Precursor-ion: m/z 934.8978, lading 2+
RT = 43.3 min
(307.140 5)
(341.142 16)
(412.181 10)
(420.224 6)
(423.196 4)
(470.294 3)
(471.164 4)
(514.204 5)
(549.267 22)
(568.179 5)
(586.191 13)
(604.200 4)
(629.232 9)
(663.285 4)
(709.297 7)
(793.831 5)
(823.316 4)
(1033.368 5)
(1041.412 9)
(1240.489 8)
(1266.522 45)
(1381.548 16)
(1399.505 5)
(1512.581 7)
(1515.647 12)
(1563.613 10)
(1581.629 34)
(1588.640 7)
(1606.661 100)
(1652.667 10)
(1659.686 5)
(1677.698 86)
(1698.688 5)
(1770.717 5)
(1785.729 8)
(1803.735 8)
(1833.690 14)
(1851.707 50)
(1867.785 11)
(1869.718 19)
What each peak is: 470.294 (b5); 663.285 (y5); 823.316 (y6); 1399.505 (y11); 1512.581 (y12); 1698.688 (y14)
Call: AVSVLC(cam)SDDVC(cam)QC(cam)AER, probability 0.90
Formula: C72H121N23O29S3; Calculated monoisotopic mass: 1867.7863 Da; Mass error: -2.8 ppm; Intensity explained: 5%; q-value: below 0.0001; Observed mass: 1867.781 Da; Residues whose order the peaks leave open: A1-V2, S3-V4, C6-V10, Q12-R16

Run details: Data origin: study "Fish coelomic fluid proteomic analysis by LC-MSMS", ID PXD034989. For digestion, trypsin was used. Run on timsTOF Pro.